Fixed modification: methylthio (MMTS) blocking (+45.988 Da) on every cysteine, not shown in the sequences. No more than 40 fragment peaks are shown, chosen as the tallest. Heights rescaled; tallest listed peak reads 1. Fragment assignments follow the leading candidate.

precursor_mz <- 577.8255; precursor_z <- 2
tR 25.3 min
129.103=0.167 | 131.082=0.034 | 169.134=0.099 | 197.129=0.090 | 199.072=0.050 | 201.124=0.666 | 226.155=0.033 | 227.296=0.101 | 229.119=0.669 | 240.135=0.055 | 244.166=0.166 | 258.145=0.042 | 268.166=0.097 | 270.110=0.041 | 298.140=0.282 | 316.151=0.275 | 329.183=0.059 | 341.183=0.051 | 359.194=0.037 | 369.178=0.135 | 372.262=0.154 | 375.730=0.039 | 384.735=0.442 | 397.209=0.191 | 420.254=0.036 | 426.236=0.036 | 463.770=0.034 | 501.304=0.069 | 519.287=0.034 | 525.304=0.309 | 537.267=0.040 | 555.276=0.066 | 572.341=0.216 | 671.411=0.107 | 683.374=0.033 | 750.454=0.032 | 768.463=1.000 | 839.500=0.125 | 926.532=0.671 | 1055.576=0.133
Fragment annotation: 244.166 (y2); 372.262 (y3); 501.304 (y4); 572.341 (y5); 671.411 (y6); 768.463 (y7); 384.735 (y7²⁺); 839.500 (y8); 420.254 (y8²⁺); 926.532 (y9); 463.770 (y9²⁺); 1055.576 (y10); 229.119 (b2); 316.151 (b3); 129.103 (y1-H2O); 226.155 (y2-H2O); 750.454 (y7-H2O); 375.730 (y7-H2O²⁺); 519.287 (y10-H2O²⁺); 298.140 (b3-H2O); 369.178 (b4-H2O); 201.124 (a2); 169.134 (int PV-CO); 197.129 (int PV); 240.135 (int EK-H2O); 258.145 (int EK); 268.166 (int APV); 329.183 (int AEK); 397.209 (int PVAE); 426.236 (int AEKP); 525.304 (int PVAEK)
Putative peptide: VESAPVAEKPK - 0.99
Elemental formula: C51H87N13O17
Theoretical neutral mass: 1153.6343 Da
Explained intensity: 93%
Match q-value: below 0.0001
Measured neutral mass: 1153.636 Da
Residues the ladder does not order: P10-K11

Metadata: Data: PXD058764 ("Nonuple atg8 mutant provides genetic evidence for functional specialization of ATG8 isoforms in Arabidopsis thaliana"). Species of origin: Arabidopsis thaliana. The sample: strain: Col-0; material: seedlings, 7-day-old; extract: streptavidin pull-down of biotinylated proteins, on-bead trypsin digest. Peptides were generated by digestion with trypsin. The mass spectrometer used was Orbitrap Exploris 480, with HCD as the fragmentation method.